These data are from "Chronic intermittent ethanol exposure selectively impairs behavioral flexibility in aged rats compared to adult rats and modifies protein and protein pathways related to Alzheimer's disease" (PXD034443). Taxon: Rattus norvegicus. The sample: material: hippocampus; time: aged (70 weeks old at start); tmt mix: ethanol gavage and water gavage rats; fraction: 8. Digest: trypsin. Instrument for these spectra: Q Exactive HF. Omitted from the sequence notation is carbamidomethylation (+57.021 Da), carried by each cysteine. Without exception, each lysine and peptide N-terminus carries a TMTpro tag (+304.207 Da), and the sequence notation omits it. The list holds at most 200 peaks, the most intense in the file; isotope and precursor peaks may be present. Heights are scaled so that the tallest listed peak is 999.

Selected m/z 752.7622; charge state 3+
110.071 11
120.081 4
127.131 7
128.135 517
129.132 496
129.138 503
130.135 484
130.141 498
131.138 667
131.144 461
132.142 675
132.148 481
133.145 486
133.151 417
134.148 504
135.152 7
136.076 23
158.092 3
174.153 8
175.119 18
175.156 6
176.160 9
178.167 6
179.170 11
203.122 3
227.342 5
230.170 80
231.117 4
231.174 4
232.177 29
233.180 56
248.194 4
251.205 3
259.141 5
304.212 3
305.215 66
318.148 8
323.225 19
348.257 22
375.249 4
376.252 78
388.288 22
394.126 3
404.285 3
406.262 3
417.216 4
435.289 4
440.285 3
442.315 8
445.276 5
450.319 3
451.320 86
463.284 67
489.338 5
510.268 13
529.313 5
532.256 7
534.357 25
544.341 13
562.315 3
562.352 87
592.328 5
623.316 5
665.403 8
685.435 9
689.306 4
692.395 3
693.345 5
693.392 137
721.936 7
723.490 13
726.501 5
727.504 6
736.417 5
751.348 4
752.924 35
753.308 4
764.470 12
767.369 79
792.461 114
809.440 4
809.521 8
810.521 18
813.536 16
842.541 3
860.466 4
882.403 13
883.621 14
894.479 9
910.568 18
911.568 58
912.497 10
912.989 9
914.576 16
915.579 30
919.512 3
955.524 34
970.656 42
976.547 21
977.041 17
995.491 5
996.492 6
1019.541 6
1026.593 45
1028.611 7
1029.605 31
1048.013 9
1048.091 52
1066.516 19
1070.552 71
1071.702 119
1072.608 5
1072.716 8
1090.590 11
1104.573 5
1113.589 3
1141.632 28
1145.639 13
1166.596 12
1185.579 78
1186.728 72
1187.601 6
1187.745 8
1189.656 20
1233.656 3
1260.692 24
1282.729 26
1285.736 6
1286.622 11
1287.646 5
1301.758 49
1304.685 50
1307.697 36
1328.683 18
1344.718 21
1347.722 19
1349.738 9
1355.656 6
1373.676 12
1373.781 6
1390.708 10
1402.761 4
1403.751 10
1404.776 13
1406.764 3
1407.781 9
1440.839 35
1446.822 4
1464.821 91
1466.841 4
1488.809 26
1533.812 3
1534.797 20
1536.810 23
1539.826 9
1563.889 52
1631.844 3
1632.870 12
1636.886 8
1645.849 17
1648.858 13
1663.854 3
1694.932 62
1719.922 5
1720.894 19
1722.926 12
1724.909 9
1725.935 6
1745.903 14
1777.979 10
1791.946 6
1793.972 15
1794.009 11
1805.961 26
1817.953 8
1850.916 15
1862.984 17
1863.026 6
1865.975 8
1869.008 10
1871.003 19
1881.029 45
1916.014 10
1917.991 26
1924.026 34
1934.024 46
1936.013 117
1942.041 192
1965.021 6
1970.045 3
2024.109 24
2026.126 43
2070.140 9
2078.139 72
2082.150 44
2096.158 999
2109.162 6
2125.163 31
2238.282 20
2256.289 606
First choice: ASVMVYDDTSKK, 0.99
PTMs: only the fixed ones
Elemental formula: C81[13C]21H169N17[15N]6O30S
Residues the ladder does not order: none
Fragment ions:
* 127.131 = tag reporter
* 128.135 = tag reporter
* 129.132 = tag reporter
* 129.138 = tag reporter
* 130.135 = tag reporter
* 130.141 = tag reporter
* 131.138 = tag reporter
* 131.144 = tag reporter
* 132.142 = tag reporter
* 132.148 = tag reporter
* 133.145 = tag reporter
* 133.151 = tag reporter
* 134.148 = tag reporter
* 135.152 = tag reporter
* 136.076 = immonium Y
* 305.215 = tag ion
* 318.148 = SVM internal
* 348.257 = a1
* 376.252 = b1
* 394.126 = YDD internal
* 417.216 = SVMV internal
* 435.289 = a2
* 442.315 = y2 2+
* 445.276 = b2-H2O
* 451.320 = y1
* 463.284 = b2
* 534.357 = a3
* 544.341 = b3-H2O
* 562.352 = b3
* 693.392 = b4
* 736.417 = DTSK internal
* 764.470 = a5
* 792.461 = b5
* 883.621 = y2
* 894.479 = b11-H2O 2+
* 955.524 = b6
* 970.656 = y3
* 1070.552 = b7
* 1071.702 = y4
* 1185.579 = b8
* 1186.728 = y5
* 1286.622 = b9
* 1301.758 = y6
* 1355.656 = b10-H2O
* 1446.822 = y7-H2O
* 1464.821 = y7
* 1563.889 = y8
* 1694.932 = y9
* 1794.009 = y10
* 1805.961 = b11
* 1863.026 = y11-H2O
* 1881.029 = y11